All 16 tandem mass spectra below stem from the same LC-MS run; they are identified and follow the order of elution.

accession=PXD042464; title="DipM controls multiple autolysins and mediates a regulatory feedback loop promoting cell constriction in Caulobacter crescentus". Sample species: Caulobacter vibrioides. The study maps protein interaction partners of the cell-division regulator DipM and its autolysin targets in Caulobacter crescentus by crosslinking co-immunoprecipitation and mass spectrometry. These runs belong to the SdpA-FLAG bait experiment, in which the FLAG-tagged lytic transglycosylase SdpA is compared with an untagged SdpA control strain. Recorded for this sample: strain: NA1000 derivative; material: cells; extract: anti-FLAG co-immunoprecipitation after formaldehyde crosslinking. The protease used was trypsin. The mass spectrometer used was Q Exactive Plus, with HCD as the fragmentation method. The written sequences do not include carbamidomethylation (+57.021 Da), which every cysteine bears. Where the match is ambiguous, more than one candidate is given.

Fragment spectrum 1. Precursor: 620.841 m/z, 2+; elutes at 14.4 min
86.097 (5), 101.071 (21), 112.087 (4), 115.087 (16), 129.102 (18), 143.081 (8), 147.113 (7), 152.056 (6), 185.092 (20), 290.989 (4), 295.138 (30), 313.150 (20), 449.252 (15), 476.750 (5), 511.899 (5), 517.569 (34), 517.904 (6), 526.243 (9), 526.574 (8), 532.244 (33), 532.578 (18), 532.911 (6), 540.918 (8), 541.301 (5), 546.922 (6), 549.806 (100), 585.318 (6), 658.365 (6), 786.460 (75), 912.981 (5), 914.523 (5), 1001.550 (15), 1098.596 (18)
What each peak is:
147.11: y1
786.46: y7
914.52: y8
1001.55: y9
1098.60: y10
549.81: y10^2+
585.32: y11^2+
143.08: b2
129.10: y1-H2O
449.25: y8-NH3^2+
115.09: a2
185.09: internal PS
295.14: internal PSQ-H2O
313.15: internal PSQ
101.07: Imm-Q
112.09: Imm-R-NH3
Possible sequences: {"AAPSQPARPAFK": "99%"}
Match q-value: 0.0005
Organism: Caulobacter vibrioides

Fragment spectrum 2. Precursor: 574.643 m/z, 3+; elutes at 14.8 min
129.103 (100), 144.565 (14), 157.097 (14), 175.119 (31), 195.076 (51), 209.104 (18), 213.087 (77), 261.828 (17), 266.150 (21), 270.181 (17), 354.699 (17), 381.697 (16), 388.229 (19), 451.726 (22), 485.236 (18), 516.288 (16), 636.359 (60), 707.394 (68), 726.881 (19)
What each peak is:
175.12: y1
636.36: y6
707.39: y7
726.88: y14^2+
157.10: b2
270.18: b3
451.73: b9^2+
129.10: a2
209.10: internal AH
Possible sequences: {"GVIAHETGHLAGGHPIR": "90%"}
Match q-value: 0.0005
Organism: Caulobacter vibrioides

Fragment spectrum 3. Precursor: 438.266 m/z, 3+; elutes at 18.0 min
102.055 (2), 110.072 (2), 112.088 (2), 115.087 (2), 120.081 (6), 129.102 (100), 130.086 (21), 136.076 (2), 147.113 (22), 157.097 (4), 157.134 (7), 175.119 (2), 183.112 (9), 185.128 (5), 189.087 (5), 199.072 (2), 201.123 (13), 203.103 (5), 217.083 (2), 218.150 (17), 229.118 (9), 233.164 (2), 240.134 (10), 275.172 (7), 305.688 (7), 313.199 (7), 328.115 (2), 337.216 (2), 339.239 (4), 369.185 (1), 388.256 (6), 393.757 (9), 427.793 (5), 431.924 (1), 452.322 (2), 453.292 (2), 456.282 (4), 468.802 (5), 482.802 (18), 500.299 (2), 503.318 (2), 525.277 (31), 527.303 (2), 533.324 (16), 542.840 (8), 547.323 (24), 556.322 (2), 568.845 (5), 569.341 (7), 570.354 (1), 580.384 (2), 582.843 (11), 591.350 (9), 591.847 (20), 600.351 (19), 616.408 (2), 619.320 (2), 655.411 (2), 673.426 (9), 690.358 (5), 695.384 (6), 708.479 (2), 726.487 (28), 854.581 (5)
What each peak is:
147.11: y1
218.15: y2
275.17: y3
388.26: y4
726.49: y7
854.58: y8
427.79: y8^2+
542.84: y10^2+
600.35: y11^2+
229.12: b2
129.10: y1-H2O
130.09: y1-NH3
591.35: y11-H2O^2+
201.12: a2
339.24: internal KPL
452.32: internal PLKL
580.38: internal PLKLGA
102.06: Imm-E
Possible sequences: {"LDTEKPLKLGAK": "99%"}
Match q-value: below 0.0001
Organism: Caulobacter vibrioides

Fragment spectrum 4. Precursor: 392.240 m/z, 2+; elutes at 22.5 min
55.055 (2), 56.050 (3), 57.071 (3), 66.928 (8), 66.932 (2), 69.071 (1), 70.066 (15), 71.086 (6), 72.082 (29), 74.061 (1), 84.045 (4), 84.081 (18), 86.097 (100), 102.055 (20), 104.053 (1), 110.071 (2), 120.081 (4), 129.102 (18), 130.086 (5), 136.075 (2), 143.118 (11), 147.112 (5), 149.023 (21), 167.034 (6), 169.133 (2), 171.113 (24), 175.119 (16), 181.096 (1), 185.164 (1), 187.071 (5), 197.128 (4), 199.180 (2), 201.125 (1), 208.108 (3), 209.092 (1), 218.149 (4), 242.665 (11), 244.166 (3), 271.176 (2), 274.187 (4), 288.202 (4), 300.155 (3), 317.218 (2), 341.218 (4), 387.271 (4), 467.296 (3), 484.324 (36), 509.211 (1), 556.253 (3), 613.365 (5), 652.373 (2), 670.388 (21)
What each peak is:
175.12: y1
288.20: y2
387.27: y3
484.32: y4
242.67: y4^2+
613.37: y5
670.39: y6
171.11: b2
300.16: b3
271.18: y2-NH3
467.30: y4-NH3
652.37: y6-H2O
143.12: a2
169.13: internal PV-CO
187.07: internal GE
197.13: internal PV
70.07: Imm-P
72.08: Imm-V
84.05: Imm-E-H2O
86.10: Imm-L/I
102.06: Imm-E
Possible sequences: {"LGEPVIR": "90%", "LGEPVLR": "10%"}
The I/L forms fit the peaks equally well.
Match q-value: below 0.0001

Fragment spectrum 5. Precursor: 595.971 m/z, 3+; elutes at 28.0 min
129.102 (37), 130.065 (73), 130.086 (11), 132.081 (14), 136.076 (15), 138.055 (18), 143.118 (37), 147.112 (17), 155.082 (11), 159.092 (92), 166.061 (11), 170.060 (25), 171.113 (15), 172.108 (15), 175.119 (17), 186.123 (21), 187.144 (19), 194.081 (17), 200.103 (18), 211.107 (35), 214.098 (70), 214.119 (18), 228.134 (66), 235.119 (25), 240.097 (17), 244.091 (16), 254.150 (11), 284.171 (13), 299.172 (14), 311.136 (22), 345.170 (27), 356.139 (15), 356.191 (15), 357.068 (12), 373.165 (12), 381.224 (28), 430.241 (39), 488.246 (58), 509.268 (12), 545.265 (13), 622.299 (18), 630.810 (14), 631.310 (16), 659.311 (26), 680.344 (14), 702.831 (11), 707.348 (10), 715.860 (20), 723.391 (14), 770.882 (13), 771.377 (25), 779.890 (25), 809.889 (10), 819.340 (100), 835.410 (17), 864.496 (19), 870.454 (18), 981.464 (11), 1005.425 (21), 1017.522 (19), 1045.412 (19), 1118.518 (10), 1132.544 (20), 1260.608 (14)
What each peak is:
147.11: y1
284.17: y2
381.22: y3
723.39: y6
870.45: y7
1017.52: y8
509.27: y8^2+
1132.54: y9
1260.61: y10
630.81: y10^2+
680.34: y11^2+
715.86: y12^2+
779.89: y13^2+
228.13: b2
356.19: b3
129.10: y1-H2O
130.09: y1-NH3
622.30: y10-NH3^2+
707.35: y12-NH3^2+
770.88: y13-H2O^2+
771.38: y13-NH3^2+
835.41: y14-NH3^2+
211.11: b2-NH3
299.17: internal QAV
631.31: y10^2+ isotope
Possible sequences: {"VQQAVQDFFGREPHK": "99%"}
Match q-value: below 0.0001
Organism: Caulobacter vibrioides

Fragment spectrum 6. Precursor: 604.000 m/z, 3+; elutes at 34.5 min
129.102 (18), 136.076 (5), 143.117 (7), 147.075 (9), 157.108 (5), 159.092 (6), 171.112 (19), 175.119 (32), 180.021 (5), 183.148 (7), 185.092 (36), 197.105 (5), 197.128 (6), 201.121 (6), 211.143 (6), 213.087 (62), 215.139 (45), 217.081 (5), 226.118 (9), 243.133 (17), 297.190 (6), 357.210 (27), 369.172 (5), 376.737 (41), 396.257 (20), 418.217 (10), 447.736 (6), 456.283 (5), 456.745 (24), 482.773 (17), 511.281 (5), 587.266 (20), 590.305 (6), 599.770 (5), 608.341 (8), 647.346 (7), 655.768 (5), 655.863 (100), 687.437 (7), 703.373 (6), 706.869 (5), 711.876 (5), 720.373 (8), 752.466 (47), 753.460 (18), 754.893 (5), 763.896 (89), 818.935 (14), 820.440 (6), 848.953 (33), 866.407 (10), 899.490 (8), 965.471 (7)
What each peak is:
175.12: y1
655.86: y12^2+
720.37: y13^2+
763.90: y14^2+
820.44: y15^2+
848.95: y16^2+
171.11: b2
157.11: y1-H2O
647.35: y12-NH3^2+
711.88: y13-NH3^2+
754.89: y14-H2O^2+
143.12: a2
Possible sequences: {"LGISEPTLAQATEARPR": "90%"}
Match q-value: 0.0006
Organism: Caulobacter vibrioides

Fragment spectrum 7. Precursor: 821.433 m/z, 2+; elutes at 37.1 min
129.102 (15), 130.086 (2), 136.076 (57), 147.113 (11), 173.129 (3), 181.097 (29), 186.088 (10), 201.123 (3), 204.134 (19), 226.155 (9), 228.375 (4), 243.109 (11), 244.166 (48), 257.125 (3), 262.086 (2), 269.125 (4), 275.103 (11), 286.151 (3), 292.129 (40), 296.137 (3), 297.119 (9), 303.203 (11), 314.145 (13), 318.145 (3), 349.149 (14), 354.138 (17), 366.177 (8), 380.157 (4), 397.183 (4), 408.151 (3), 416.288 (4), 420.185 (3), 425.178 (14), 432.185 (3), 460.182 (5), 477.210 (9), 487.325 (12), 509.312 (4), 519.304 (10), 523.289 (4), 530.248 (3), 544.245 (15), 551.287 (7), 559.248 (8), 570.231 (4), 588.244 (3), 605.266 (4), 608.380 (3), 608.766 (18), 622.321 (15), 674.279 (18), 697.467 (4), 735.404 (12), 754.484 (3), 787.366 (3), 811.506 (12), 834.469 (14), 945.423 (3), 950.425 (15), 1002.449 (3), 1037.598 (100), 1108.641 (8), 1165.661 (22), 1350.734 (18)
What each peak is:
147.11: y1
204.13: y2
303.20: y3
416.29: y4
487.33: y5
697.47: y7
754.48: y8
811.51: y9
1037.60: y11
519.30: y11^2+
1108.64: y12
1165.66: y13
1350.73: y15
292.13: b2
349.15: b3
477.21: b4
605.27: b6
129.10: y1-H2O
130.09: y1-NH3
275.10: b2-NH3
460.18: b4-NH3
588.24: b6-NH3
186.09: internal QG
243.11: internal GQG
257.13: internal QGA
314.15: internal QGQ
551.29: internal PEGGPI
136.08: Imm-Y
Possible sequences: {"YQGQGAPEGGPIALVGK": "99%"}
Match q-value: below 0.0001
Organism: Caulobacter vibrioides

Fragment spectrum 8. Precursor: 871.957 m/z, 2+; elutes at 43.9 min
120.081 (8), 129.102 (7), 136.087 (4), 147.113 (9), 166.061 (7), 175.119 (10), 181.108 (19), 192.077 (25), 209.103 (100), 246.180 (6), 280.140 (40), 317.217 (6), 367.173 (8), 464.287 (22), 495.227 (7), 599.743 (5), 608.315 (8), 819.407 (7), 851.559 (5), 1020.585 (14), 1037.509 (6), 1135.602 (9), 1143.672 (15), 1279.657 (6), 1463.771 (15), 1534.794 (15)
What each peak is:
147.11: y1
246.18: y2
317.22: y3
464.29: y4
1020.59: y10
1135.60: y11
1463.77: y14
1534.79: y15
209.10: b2
280.14: b3
367.17: b4
495.23: b5
608.32: b6
1037.51: b11
129.10: y1-H2O
181.11: a2
120.08: Imm-F
Possible sequences: {"AHASQLDTGGVLEFAVK": "99%"}
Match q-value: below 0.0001
Organism: Caulobacter vibrioides

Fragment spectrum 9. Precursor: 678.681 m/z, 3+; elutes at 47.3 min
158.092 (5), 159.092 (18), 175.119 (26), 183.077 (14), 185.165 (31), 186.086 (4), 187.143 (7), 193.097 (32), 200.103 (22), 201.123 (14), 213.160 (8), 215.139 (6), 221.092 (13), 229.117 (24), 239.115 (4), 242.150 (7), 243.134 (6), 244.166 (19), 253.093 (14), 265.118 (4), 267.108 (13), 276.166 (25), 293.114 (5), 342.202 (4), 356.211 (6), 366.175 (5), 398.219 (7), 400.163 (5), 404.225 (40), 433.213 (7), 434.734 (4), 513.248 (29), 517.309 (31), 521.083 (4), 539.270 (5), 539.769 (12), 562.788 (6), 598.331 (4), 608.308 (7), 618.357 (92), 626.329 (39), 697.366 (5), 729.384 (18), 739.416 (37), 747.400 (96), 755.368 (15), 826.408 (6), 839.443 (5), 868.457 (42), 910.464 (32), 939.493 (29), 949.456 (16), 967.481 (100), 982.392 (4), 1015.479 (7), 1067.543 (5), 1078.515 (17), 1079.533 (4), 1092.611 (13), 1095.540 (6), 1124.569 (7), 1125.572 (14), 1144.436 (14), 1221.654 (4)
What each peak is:
175.12: y1
276.17: y2
404.23: y3
517.31: y4
618.36: y5
747.40: y6
910.46: y7
967.48: y8
1095.54: y9
398.22: b3
513.25: b4
626.33: b5
739.42: b6
868.46: b7
434.73: b7^2+
939.49: b8
1067.54: b9
1124.57: b10
562.79: b10^2+
158.09: y1-NH3
729.38: y6-H2O
1078.52: y9-NH3
539.27: y9-H2O^2+
598.33: a5
186.09: internal QG
187.14: internal TL-CO
193.10: internal GY-CO
200.10: internal AQ
201.12: internal DL-CO
215.14: internal TL
221.09: internal GY
229.12: internal DL
242.15: internal LQ
243.13: internal LE
253.09: internal HD
265.12: internal YE-CO
293.11: internal YE
342.20: internal DLL
366.18: internal HDL
400.16: internal FHD
Possible sequences: {"LFHDLLEAQGYETLQTR": "99%"}
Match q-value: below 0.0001
Organism: Caulobacter vibrioides

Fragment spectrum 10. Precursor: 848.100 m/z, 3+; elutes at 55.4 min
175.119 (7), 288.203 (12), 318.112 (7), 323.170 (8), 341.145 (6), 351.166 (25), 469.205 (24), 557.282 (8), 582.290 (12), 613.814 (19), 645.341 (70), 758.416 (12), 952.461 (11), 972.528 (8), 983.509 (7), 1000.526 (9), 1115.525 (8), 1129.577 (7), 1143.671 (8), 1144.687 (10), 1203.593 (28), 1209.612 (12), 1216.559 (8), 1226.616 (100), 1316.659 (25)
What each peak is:
175.12: y1
288.20: y2
645.34: y5
323.17: y5^2+
758.42: y6
1000.53: y8
1129.58: y9
1226.62: y10
613.81: y10^2+
972.53: b9
1203.59: b11
1316.66: b12
983.51: y8-NH3
1209.61: y10-NH3
1115.53: b10-NH3
341.15: internal PEN
469.21: internal PENQ
582.29: internal PENQL
Possible sequences: {"KVWSALATDCALPENQLPMELR": "90%"}
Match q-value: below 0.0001
Organism: Caulobacter vibrioides

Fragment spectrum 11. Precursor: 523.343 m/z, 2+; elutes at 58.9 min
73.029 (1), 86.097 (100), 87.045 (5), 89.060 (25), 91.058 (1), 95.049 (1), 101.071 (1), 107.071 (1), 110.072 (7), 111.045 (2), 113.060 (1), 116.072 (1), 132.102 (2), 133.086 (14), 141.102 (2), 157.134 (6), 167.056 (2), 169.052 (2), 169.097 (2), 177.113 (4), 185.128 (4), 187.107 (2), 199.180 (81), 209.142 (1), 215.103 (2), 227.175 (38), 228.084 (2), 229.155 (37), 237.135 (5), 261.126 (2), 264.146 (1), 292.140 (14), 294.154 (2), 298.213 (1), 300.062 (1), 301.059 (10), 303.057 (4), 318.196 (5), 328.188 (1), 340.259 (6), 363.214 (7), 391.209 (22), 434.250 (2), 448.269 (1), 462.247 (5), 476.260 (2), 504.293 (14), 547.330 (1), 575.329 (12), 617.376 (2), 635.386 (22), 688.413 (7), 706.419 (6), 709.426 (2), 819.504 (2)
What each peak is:
635.39: y5
318.20: y5^2+
706.42: y6
819.50: y7
227.18: b2
340.26: b3
199.18: a2
157.13: internal LA-CO
185.13: internal LA
298.21: internal LLA
86.10: Imm-L/I
Possible sequences: {"ILLAYLALR": "90%"}
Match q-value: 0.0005
Organism: Caulobacter vibrioides

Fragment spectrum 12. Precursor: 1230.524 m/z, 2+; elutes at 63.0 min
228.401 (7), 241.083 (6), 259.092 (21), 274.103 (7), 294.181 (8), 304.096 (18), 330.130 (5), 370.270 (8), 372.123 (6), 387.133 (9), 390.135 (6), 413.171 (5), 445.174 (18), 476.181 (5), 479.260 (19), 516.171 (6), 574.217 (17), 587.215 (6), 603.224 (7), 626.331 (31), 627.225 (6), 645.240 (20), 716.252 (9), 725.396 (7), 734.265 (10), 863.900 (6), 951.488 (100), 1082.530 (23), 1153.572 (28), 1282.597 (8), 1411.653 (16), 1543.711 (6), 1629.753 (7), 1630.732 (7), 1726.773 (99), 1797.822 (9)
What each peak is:
294.18: y2
479.26: y4
626.33: y5
725.40: y6
951.49: y8
1082.53: y9
1153.57: y10
1282.60: y11
1411.65: y12
1629.75: y14
1726.77: y15
863.90: y15^2+
1797.82: y16
259.09: b2
390.14: b3
734.27: b7
241.08: b2-H2O
372.12: b3-H2O
716.25: b7-H2O
274.10: internal GDT
304.10: internal MGD
330.13: internal EEA
445.17: internal PSME
574.22: internal PSMEE
Possible sequences: {"EEMGDTAPSMEEAMPEVFGQFK": "99%"}
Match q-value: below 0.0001
Organism: Caulobacter vibrioides

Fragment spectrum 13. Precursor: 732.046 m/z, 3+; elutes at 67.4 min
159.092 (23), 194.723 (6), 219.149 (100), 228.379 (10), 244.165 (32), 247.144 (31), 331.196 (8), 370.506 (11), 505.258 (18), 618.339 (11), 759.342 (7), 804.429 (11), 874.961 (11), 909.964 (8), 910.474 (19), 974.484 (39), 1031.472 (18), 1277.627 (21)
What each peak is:
244.17: y2
331.20: y3
505.26: y5
618.34: y6
804.43: y7
909.96: y16^2+
974.48: y17^2+
247.14: b2
1277.63: b11
219.15: a2
159.09: Imm-W
Possible sequences: {"FVEASLRDPFDLWLSSSPK": "90%"}
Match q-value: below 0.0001
Organism: Caulobacter vibrioides

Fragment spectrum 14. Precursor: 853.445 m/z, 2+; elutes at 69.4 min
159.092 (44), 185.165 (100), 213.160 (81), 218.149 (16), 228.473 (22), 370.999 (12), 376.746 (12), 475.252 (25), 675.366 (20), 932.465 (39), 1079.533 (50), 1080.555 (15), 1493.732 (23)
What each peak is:
218.15: y2
475.25: y5
675.37: y7
932.47: y9
1079.53: y10
1493.73: y13
213.16: b2
185.17: a2
159.09: Imm-W
Possible sequences: {"LVLDWFEQSLGAEAK": "90%"}
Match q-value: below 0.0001
Organism: Caulobacter vibrioides

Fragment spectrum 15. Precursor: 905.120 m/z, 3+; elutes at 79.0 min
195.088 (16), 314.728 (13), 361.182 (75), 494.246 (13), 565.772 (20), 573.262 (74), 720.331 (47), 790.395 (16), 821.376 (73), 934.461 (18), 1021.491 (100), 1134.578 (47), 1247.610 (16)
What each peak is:
361.18: y3
573.26: y5
720.33: y6
821.38: y7
934.46: y8
1021.49: y9
1134.58: y10
195.09: b2
494.25: b4
1247.61: b13
790.40: b16^2+
565.77: b12-H2O^2+
Possible sequences: {"GHWLGGDPVGTAVFNALSLTFPDGER": "90%"}
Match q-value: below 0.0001
Organism: Caulobacter vibrioides

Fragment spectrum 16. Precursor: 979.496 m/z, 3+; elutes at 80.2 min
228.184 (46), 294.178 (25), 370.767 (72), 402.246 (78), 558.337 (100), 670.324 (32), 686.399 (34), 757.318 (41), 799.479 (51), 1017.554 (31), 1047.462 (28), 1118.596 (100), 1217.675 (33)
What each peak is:
402.25: y3
558.34: y5
686.40: y6
799.48: y7
1017.55: y9
1118.60: y10
1217.68: y11
Possible sequences: {"FAAPGEQVMDPITAYQVTSMLQGVVQR": "90%"}
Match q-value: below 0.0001
Organism: Caulobacter vibrioides